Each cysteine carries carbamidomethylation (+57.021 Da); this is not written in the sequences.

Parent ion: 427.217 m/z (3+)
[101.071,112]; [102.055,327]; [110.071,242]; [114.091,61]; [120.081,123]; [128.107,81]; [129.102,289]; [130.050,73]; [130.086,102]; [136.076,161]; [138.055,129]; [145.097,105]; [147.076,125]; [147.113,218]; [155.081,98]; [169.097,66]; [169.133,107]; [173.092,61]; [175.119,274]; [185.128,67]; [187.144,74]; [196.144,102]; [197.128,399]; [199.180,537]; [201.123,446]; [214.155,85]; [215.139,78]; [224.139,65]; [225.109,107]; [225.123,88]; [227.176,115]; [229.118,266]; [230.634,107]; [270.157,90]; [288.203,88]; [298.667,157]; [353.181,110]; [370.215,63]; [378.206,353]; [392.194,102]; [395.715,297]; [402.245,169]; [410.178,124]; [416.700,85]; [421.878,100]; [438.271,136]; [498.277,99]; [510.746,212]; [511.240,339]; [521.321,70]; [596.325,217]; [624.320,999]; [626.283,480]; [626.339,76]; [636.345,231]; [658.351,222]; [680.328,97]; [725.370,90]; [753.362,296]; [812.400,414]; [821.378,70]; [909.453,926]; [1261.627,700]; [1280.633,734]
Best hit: QLEPSEGHQVR
Confidence in the match: 99%
Theoretical neutral mass: 1278.6317 Da
Bond coverage: 7 of 10
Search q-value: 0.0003
Peak annotations: [(909.45, "y8"), (812.40, "y7"), (511.24, "y9-NH3++"), (102.06, "imm(E)"), (175.12, "y1"), (110.07, "imm(H)"), (596.33, "y5"), (510.75, "y9-H2O++"), (402.25, "y3"), (298.67, "y5++"), (101.07, "a1"), (353.18, "b3-H2O"), (725.37, "y6"), (270.16, "y4++"), (225.12, "b2-NH3"), (214.16, "a2"), (224.14, "b2-H2O")]

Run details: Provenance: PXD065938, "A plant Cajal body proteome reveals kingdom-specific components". Organism of origin: Nicotiana benthamiana. Sample details: material: leaf nuclear fractions and isolated Cajal bodies; extract: fluorescence-activated sorted nuclei and particles, crosslink reversed; method: label-free, Orbitrap Exploris 480, top20 HCD; pooled peak list. Digestion enzyme: trypsin. Fragment m/z values are singly charged equivalents where a charge could be assigned, and as recorded otherwise.